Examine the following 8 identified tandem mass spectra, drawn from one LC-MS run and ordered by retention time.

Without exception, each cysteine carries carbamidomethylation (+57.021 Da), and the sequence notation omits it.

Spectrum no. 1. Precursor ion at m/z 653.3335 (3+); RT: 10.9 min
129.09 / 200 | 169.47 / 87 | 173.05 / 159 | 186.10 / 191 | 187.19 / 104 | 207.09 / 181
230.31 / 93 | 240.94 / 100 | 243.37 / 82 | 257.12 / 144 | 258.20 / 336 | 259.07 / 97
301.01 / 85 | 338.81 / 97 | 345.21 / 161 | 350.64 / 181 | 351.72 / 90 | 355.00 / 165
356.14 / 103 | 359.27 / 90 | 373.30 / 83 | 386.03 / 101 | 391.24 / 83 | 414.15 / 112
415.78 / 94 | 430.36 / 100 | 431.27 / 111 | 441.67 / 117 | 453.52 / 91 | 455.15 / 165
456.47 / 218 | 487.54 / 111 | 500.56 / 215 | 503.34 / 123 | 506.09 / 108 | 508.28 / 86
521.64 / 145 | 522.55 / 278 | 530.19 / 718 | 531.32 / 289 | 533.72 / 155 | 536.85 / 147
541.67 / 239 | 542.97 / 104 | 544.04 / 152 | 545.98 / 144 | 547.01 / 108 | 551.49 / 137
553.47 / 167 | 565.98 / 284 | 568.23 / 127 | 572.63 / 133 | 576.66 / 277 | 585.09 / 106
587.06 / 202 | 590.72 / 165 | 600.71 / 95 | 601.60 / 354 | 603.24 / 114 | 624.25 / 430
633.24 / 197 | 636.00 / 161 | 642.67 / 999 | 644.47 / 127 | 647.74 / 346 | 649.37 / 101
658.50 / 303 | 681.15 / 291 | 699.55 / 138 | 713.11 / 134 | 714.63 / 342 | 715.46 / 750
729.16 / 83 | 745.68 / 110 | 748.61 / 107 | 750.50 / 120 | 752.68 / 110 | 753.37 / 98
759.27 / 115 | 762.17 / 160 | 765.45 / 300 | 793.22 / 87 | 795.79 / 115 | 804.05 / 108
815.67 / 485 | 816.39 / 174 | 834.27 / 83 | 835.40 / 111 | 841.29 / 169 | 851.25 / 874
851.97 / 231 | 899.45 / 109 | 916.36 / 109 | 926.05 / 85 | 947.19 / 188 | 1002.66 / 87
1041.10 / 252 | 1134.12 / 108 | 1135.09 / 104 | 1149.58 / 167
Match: AWATVNKDDGGGKKPGGSGR, 90%
Assigned peaks: y18++ (851.25) | y6 or b10++ (530.19) | y17++ (815.67) | precursor-H2O+++ (647.74) | b2 (258.20) | y7 or y14++ (658.50) | b12++ (587.06) | y12++ (536.85) | b4 (430.36)

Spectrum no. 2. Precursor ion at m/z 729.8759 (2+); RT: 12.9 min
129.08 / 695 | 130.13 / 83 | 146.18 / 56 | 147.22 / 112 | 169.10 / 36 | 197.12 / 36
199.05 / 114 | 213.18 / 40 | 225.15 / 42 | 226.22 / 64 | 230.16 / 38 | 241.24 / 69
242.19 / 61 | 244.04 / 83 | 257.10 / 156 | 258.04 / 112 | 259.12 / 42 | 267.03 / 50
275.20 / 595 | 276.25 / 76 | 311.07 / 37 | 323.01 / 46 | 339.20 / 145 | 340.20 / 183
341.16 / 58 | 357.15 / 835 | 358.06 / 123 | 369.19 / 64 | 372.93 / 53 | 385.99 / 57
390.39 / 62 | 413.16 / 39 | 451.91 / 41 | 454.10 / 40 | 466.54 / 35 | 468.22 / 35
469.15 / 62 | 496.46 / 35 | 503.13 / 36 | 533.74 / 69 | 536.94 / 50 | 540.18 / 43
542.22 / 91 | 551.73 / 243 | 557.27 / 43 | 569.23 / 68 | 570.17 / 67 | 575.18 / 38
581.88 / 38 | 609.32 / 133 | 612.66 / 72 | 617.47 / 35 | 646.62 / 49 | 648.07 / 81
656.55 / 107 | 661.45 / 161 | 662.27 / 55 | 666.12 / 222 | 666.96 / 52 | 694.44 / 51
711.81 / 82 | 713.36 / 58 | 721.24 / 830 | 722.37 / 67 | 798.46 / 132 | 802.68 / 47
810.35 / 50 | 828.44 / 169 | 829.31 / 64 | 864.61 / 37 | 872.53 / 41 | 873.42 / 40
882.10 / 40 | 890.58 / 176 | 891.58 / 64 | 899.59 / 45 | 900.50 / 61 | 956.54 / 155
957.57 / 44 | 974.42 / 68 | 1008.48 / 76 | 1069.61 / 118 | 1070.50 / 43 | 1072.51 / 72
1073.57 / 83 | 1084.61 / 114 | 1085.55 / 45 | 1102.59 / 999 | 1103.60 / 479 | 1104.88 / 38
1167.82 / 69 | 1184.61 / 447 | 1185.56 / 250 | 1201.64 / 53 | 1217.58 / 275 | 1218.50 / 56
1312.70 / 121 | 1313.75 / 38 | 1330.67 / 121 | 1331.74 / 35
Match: KLDPDNDGTLDKK, 99%
Assigned peaks: y10 (1102.59) | b3 (357.15) | precursor-H2O++ (721.24) | y1-H2O (129.08) | y2 (275.20) | y10 isotope (1103.60) | b11 (1184.61) | y11 (1217.58) | b11 isotope (1185.56) | y10++ (551.73) | y12++ (666.12) | b3-NH3 (340.20) | y8 (890.58) | y6 (661.45) | b9 (956.54) | b3-H2O (339.20) | y11++ (609.32) | b7 (798.46) | b3 isotope (358.06) | b12 (1312.70) | y12 (1330.67) | b10 (1069.61) | y10-H2O (1084.61) | y1 (147.22) | y8 isotope (891.58) | y3 (390.39) | b2 (242.19) | y11 isotope (1218.50) | y6 isotope (662.27) | b9 isotope (957.57) | b10 isotope (1070.50) | b2-NH3 (225.15) | y8-H2O (872.53) | y12 isotope (1331.74)

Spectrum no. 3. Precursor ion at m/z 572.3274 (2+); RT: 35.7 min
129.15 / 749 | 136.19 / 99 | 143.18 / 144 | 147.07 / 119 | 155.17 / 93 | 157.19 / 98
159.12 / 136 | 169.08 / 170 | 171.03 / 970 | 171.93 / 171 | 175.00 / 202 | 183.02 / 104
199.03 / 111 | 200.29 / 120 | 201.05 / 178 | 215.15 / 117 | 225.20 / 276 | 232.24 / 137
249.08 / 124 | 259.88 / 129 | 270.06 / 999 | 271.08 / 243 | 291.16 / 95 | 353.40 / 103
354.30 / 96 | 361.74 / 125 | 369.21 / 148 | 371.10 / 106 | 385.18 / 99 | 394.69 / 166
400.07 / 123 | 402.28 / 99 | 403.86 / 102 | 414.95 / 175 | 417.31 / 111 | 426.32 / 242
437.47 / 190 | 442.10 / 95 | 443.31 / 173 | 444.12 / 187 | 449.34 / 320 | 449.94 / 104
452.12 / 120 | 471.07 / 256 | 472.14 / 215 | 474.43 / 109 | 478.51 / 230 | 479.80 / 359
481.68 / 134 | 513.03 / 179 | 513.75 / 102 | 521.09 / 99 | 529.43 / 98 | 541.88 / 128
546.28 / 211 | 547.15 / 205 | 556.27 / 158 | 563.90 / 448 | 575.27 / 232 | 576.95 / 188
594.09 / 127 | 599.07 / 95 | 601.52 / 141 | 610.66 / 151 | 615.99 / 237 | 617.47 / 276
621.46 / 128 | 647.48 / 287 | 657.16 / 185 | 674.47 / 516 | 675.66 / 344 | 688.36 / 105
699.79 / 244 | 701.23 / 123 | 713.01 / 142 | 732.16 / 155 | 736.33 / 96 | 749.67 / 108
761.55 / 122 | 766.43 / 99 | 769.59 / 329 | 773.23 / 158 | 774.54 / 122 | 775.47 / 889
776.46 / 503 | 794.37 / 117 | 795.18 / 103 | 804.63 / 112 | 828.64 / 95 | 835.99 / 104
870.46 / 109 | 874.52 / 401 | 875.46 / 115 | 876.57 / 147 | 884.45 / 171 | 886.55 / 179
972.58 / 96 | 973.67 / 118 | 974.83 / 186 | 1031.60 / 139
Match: VAVVTGAGSGIGR, 99%
Assigned peaks: b3 (270.06) | b2 (171.03) | y9 (775.47) | y8 (674.47) | y9 isotope (776.46) | y10 (874.52) | y7 (617.47) | y6 (546.28) | y1 (175.00) | b4 (369.21) | a2 (143.18) | y2 (232.24) | y11 (973.67) | y10 isotope (875.46) | y4 (402.28) | y1-H2O (157.19)

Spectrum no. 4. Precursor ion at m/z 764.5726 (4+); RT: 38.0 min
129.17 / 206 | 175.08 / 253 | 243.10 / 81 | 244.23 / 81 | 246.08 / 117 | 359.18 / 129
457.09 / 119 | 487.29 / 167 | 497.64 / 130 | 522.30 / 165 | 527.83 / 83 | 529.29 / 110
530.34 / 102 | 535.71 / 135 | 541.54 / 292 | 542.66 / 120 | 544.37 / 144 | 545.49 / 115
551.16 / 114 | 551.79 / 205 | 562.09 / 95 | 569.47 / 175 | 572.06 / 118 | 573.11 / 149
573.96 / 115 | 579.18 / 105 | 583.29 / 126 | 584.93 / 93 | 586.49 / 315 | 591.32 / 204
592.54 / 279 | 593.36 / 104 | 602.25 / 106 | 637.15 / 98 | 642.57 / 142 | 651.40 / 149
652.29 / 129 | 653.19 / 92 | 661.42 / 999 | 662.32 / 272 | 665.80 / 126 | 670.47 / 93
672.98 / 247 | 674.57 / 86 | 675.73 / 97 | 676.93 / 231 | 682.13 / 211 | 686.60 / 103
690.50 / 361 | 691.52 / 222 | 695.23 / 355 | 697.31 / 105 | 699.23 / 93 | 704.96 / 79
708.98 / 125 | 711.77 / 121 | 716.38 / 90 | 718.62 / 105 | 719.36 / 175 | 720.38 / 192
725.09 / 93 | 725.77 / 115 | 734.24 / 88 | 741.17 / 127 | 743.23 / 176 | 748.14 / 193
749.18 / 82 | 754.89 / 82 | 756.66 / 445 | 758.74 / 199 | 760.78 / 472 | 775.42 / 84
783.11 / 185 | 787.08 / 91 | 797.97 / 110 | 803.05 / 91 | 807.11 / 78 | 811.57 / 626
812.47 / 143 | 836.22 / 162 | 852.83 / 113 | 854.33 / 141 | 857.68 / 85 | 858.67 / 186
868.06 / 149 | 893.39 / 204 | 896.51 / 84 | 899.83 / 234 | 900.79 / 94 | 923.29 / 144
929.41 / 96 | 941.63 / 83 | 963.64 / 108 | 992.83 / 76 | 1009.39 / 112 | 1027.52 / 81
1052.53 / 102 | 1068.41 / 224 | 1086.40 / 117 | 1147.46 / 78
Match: ACM(+15.99)HHDACSPPVGQGLPTCSCNDQLAR, 98%
Assigned peaks: y11++ (661.42) | b15++ (811.57) | b12++ (690.50) | y1 (175.08) | b14++ (783.11) | y4 (487.29) | b16++ (868.06) | y3 (359.18) | y2 (246.08) | b9 (1086.40) | y5 (602.25) | y6 (716.38)

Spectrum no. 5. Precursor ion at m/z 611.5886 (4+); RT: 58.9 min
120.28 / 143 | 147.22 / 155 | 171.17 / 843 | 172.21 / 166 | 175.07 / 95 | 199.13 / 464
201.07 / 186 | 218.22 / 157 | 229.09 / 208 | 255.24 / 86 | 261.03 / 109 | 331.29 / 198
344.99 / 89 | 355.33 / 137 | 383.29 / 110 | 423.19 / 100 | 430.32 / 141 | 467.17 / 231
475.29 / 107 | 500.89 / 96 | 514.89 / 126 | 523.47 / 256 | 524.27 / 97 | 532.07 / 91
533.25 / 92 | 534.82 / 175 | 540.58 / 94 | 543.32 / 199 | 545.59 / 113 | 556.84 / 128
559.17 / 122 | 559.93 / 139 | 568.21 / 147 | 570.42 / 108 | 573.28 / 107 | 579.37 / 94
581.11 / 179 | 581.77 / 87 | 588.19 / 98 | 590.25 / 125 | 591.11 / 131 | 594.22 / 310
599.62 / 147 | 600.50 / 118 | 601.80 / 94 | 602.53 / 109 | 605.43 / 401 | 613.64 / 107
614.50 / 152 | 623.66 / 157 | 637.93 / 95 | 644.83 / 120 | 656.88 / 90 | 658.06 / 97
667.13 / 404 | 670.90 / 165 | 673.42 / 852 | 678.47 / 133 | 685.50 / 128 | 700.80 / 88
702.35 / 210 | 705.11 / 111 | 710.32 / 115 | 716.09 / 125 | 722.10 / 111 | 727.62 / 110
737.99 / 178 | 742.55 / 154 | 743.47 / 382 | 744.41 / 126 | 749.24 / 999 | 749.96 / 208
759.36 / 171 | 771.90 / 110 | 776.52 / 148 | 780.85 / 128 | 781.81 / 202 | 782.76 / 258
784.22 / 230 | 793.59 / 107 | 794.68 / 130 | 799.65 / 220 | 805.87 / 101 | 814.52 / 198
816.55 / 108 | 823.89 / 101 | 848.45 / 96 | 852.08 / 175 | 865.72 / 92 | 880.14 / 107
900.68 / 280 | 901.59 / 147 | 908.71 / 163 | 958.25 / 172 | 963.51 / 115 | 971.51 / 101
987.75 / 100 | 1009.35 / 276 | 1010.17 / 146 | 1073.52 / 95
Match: VVVEPPRDASHGDLATNAALVLAK, 99%
Assigned peaks: y22+++ (749.24) | y20+++ (673.42) | a2 (171.17) | b2 (199.13) | b11++ (594.22) | y9 (900.68) | y20++ (1009.35) | y8 (799.65) | y3 (331.29) | y2 (218.22) | y1 (147.22) | y6 (614.50) | y9 isotope (901.59) | y4 (430.32) | y7 (685.50) | b9 (963.51) | b17++ (880.14) | y10 (971.51) | y21++ (1073.52)

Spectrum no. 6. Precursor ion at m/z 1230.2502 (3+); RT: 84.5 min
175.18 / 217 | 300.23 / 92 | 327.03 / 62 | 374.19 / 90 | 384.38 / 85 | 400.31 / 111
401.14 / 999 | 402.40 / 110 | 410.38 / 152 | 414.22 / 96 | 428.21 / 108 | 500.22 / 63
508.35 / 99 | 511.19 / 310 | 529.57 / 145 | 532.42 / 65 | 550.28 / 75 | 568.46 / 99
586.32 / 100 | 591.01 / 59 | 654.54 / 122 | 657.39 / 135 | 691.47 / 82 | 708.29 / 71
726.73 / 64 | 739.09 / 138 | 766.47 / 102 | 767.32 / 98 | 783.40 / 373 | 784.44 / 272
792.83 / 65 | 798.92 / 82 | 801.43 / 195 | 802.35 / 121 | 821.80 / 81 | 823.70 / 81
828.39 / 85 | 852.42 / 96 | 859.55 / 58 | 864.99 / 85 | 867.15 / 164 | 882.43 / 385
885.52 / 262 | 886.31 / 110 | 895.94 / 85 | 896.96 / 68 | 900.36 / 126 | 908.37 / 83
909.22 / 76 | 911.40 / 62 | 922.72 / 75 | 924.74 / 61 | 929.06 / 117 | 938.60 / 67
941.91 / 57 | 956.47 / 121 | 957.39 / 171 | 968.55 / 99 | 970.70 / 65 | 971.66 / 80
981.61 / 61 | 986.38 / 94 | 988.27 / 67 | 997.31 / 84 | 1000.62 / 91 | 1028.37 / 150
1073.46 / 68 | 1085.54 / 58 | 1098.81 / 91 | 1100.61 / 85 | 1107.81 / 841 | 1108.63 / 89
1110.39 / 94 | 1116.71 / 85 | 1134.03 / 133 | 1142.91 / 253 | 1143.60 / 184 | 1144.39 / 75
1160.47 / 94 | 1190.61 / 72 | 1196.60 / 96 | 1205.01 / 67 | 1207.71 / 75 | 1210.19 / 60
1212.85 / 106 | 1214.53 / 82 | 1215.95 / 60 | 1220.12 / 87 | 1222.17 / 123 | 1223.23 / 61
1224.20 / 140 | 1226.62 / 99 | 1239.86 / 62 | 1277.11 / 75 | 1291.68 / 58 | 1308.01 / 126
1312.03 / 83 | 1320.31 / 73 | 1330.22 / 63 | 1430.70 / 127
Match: (-17.03)-QTNTTGNTVDYIIAPGATGADTITTNSAAGGNAGQPER, 90%
Assigned peaks: y3 (401.14) | y24++ (1107.81) | b9-H2O (882.43) | b8-H2O (783.40) | b5-H2O (511.19) | y9 (885.52) | y1 (175.18) | b8 (801.43) | y6 (657.39) | y15 (1430.70) | b9 (900.36) | b25-H2O++ (1222.17) | y10 (956.47) | b8 isotope (802.35) | b4 (428.21) | y5 or b6 (586.32) | b11-H2O (1160.47) | y8 (828.39) | y26-H2O++ (1190.61) | b22++ (1073.46) | y10-H2O (938.60) | b3 (327.03) | b12 (1291.68)

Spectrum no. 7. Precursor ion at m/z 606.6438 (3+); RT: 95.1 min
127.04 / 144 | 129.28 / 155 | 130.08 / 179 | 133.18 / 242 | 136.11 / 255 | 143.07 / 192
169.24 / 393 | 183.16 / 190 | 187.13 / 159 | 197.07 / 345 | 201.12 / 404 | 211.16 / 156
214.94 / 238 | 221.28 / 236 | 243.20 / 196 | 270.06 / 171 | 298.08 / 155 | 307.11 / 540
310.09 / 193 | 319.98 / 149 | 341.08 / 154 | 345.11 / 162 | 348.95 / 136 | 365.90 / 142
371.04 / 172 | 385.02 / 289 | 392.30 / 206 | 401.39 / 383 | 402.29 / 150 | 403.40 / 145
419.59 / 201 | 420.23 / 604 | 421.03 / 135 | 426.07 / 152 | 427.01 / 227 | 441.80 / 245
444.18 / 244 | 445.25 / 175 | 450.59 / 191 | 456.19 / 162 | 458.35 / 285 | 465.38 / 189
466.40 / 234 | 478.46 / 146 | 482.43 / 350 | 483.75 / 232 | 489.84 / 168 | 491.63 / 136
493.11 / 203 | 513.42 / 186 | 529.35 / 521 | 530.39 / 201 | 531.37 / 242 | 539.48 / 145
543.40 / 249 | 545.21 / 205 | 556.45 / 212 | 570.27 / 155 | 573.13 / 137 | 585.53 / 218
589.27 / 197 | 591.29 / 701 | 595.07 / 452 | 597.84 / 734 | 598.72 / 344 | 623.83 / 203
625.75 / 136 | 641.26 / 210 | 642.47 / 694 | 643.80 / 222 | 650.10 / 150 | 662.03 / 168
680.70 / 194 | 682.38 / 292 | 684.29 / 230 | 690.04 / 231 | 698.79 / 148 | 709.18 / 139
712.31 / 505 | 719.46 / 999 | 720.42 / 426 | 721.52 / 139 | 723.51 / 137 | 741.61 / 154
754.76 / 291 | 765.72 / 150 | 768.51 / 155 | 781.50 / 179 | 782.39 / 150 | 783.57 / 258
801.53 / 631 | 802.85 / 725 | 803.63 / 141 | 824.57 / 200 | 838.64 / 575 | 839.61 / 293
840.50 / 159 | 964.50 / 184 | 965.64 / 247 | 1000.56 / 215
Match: GPDTIEVAGCVLSVLCK, 99%
Assigned peaks: y6 (719.46) | b12-H2O++ (597.84) | y3 (420.23) | y2 (307.11) | b7 (712.31) | y6 isotope (720.42) | b8++ (392.30) | y5-NH3 (589.27) | y1-NH3 (130.08) | b3 (270.06) | y8++ (489.84) | a2 (127.04)

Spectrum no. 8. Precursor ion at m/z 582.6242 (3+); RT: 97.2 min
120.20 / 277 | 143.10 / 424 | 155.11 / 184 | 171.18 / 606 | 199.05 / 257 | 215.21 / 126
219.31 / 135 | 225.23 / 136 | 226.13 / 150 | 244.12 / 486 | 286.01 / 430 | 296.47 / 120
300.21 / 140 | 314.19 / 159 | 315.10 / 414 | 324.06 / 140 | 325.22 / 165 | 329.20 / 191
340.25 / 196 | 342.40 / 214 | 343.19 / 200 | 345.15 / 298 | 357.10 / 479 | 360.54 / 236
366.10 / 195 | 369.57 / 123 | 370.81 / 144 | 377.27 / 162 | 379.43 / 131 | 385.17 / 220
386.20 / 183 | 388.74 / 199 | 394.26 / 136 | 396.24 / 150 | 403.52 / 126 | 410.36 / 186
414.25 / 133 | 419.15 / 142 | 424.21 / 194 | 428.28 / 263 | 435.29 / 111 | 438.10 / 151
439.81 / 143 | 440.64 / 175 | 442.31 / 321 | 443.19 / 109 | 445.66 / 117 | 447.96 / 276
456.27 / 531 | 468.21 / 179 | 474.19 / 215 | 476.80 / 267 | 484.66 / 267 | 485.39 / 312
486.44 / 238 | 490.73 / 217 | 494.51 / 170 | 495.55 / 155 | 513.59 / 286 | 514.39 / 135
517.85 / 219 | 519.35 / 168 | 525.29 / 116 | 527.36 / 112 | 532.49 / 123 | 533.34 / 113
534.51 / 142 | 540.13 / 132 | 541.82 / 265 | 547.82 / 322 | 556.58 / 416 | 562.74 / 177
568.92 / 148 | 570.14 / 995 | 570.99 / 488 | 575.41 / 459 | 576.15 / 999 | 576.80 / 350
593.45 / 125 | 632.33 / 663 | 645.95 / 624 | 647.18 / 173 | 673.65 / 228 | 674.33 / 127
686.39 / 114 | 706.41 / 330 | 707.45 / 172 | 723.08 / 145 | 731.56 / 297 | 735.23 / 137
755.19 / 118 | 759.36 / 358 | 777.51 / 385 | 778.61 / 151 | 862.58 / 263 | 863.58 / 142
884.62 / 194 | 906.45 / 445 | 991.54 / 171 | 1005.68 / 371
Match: GLDAVPGMVEAMTEAVR, 99%
Assigned peaks: y12++ (645.95) | b2 (171.18) | b5 (456.27) | b4 (357.10) | y5 (575.41) | y8 (906.45) | b3 (286.01) | a2 (143.10) | y7 (777.51) | y9 (1005.68) | precursor-H2O+++ (576.80) | y6 (706.41) | b10++ (485.39) | y3 (345.15) | y4 (474.19) | y6 isotope (707.45) | y7 isotope (778.61) | y10++ (568.92)

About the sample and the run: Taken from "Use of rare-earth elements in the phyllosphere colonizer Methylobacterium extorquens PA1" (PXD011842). The material is from Methylorubrum extorquens PA1. Conditions of this sample: strain: PA1; material: bacterial cells; setting: in planta (Arabidopsis thaliana phyllosphere). Protease used: trypsin. Precursors were fragmented using HCD; instrument: Orbitrap Fusion. MS2 resolution: low (0.5 m/z tolerance).